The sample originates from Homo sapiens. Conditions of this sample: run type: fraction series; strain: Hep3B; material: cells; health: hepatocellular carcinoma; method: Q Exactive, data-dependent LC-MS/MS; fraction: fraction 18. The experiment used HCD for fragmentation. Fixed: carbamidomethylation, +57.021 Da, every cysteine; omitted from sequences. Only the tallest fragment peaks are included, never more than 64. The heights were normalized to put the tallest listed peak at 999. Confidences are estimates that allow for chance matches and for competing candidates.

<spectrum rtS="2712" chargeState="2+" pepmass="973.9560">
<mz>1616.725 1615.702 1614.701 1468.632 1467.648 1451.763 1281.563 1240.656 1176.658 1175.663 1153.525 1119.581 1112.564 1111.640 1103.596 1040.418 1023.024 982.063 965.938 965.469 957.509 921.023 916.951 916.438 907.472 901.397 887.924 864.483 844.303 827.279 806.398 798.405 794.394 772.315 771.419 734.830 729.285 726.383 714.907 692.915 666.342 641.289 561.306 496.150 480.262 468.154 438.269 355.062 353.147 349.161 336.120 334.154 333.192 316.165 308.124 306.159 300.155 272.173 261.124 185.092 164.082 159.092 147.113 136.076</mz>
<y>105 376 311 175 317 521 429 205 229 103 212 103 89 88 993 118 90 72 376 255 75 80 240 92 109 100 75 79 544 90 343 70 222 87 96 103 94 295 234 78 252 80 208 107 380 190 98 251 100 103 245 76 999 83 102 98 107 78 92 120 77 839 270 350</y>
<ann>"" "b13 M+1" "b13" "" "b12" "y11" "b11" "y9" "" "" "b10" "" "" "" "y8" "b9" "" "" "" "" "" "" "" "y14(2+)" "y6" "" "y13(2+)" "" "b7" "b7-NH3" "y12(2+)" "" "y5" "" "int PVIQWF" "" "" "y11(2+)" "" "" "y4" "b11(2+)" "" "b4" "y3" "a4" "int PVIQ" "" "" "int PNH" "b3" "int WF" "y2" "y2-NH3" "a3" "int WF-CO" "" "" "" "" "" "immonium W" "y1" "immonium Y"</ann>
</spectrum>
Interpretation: N[Deamidated]GYCPNHPVIQWFWK
Confidence in the match: near certain, 99%
Also possible: n/a
Modified residues: deamidation on N1 | Elemental formula: C93H123N23O22S | Precursor error: +2.1 ppm | Backbone bonds with an ion: 12 of 14 | Organism: Homo sapiens | Residues whose order the peaks leave open: P5-N6, P8-V9